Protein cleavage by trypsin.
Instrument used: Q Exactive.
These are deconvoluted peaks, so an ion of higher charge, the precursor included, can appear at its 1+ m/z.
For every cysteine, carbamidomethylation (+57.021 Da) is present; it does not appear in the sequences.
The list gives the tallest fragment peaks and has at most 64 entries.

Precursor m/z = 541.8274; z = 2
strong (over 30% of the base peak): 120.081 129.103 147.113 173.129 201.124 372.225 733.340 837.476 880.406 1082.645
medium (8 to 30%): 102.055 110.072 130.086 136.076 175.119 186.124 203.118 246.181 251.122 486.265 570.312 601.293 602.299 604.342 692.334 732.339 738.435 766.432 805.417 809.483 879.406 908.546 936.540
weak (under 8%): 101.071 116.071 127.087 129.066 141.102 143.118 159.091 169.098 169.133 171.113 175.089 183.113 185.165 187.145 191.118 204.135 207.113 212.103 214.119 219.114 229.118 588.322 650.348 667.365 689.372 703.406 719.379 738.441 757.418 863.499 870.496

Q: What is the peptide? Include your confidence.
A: RWGLGPVAVK, probability 99%

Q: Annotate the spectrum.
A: y1 (147.113), y2 (246.181), b5 (570.312), b6 (667.365), b7 (766.432), b8 (837.476), b9 (936.540), y1-H2O (129.103), y1-NH3 (130.086), b6-NH3 (650.348), a7 (738.441), a9 (908.546), p (1082.645), imm. W (159.091)

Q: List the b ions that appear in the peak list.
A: b5, b6, b7, b8 and b9.

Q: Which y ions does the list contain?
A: y1 and y2.